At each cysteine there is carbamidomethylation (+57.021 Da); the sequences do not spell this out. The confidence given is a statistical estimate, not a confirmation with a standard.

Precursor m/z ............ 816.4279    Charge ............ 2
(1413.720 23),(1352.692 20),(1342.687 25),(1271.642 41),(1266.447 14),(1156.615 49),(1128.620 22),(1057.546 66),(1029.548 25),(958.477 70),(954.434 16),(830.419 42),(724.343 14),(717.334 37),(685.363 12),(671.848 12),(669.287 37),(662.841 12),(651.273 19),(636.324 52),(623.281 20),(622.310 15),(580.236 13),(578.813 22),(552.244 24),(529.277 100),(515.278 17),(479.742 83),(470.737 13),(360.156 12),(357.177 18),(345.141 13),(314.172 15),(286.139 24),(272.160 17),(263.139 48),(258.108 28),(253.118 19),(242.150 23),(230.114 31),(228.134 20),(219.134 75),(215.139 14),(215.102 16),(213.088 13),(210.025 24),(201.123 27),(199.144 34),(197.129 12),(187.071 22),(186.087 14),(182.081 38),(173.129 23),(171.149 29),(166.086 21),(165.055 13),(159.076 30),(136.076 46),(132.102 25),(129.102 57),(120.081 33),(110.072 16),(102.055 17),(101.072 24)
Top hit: TCRLGEIQVVDAASL
Probability: 99%
Mods: only the fixed ones | Elemental formula: C68H118N20O24S | Monoisotopic mass: 1630.8349 Da | Backbone bonds with an ion: 9 of 14 | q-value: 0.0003 | Neutral mass: 1630.841 Da | Order not fixed by the main ion series: T1-E6
What each peak is: immonium Q at 101.072 | immonium E at 102.055 | y1+ at 132.102 | int(AS) at 159.076 | int(VV-CO) at 171.149 | int(GE) at 187.071 | int(VV) at 199.144 | y2-H2O+ at 201.123 | int(VD) at 215.102 | y2+ at 219.134 | int(QV) at 228.134 | int(AAS) at 230.114 | int(IQ) at 242.150 | int(DAA) at 258.108 | y3-H2O+ at 272.160 | int(VDA) at 286.139 | int(VVD) at 314.172 | int(DAAS) at 345.141 | int(VDAA) at 357.177 | b8-H2O++ at 470.737 | b8++ at 479.742 | b9++ at 529.277 | b10++ at 578.813 | b11++ at 636.324 | b12-H2O++ at 662.841 | b12++ at 671.848 | b6+ at 717.334 | b7+ at 830.419 | b8+ at 958.477 | a9+ at 1029.548 | b9+ at 1057.546 | a10+ at 1128.620 | b10+ at 1156.615 | b11+ at 1271.642 | b12+ at 1342.687 | b13+ at 1413.720

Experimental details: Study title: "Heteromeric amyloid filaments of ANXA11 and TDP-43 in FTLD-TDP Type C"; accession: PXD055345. Sample species: Homo sapiens. Conditions of this sample: material: prefrontal cortex, sarkosyl-insoluble filament extract; clinical group: FTLD-TDP type C; extract: sarkosyl-insoluble, chymotrypsin digest; fraction: 3. The protease here was chymotrypsin. Fragmentation by HCD; spectra measured on Q Exactive Plus.